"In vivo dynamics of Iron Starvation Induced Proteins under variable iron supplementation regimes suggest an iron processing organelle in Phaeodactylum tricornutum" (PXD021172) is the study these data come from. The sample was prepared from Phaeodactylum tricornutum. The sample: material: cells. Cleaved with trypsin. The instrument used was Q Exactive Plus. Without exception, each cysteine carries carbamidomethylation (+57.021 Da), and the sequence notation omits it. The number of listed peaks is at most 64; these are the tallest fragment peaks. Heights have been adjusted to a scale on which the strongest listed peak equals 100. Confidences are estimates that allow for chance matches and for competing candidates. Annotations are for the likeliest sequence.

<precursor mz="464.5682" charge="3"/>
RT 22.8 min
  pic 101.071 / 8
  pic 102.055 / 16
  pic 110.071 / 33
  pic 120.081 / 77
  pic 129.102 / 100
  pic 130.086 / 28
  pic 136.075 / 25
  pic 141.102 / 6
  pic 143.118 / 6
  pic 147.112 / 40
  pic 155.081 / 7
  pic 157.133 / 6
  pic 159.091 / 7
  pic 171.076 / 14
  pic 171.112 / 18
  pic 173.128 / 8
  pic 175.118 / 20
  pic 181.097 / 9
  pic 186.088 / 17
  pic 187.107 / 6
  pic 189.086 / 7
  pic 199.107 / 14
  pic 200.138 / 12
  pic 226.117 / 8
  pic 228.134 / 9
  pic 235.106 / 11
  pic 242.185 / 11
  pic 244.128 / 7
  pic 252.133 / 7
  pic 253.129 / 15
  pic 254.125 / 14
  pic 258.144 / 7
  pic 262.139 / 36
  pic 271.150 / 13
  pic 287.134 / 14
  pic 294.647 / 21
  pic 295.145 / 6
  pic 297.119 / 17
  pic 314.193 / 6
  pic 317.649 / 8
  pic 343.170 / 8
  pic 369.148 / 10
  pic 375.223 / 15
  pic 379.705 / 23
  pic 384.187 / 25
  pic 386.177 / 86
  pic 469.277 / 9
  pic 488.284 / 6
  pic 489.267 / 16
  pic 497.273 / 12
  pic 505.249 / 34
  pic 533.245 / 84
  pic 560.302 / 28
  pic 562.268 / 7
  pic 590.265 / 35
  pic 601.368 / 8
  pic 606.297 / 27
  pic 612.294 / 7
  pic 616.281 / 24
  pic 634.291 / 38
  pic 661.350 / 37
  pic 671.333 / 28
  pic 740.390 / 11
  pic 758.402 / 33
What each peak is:
mz,ion
147.112,y1 +K
262.139,y2 +D
375.223,y3 +I
489.267,y4 +N
560.302,y5 +A
661.350,y6 +T
758.402,y7 +P
379.705,y7^2
271.150,b2 +NR
386.177,b3 +D
533.245,b4 +F
634.291,b5 +T
317.649,b5^2
129.102,y1-H2O
130.086,y1-NH3
244.128,y2-H2O
740.390,y7-H2O
254.125,b2-NH3
369.148,b3-NH3
616.281,b5-H2O
505.249,a4
606.297,a5
171.112,internal-TP-CO
181.097,internal-TP-H2O
186.088,internal-AN
199.107,internal-TP
200.138,internal-NI-CO
228.134,internal-NI
287.134,internal-TAN
384.187,internal-PTAN
497.273,internal-PTANI
612.294,internal-PTANID
120.081,imm. F
Match: NRDFTPTANIDK - 0.99
Chemical formula: C59H94N18O21
Calculated mass: 1390.6841 Da
Error: -0.9 ppm
Share of listed intensity explained: 71%
Backbone bonds with an ion: 10 of 11
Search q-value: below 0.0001
Organism: Phaeodactylum tricornutum
Observed mass: 1390.683 Da
Order taken from the database: N1-R2